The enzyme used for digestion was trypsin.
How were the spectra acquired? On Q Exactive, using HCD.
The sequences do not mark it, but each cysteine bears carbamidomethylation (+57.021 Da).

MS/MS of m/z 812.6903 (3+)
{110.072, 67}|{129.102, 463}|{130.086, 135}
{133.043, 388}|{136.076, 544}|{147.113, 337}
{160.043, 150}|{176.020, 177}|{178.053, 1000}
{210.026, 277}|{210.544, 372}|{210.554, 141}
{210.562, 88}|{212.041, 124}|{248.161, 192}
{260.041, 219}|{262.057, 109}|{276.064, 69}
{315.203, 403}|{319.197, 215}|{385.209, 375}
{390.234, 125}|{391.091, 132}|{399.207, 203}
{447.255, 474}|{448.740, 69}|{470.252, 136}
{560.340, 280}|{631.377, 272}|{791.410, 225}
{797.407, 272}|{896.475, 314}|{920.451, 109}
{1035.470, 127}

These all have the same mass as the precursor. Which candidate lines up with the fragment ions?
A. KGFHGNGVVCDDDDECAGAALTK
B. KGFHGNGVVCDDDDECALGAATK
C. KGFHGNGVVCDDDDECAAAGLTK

Selected: B, KGFHGNGVVCDDDDECALGAATK.

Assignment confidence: very strong
Matched peaks: y5 447.255, y1-H2O 129.102, imm C(cam) 133.043, y1 147.113, b9 896.475, y6 560.340, y7 631.377, b8 797.407, y8 791.410, y3 319.197, b8 2+ 399.207, y2 248.161, b4 470.252, y1-NH3 130.086, internal CDD 391.091, y10 1035.470, y4 390.234, y9 920.451, internal CD 276.064, b9 2+ 448.740, imm H 110.072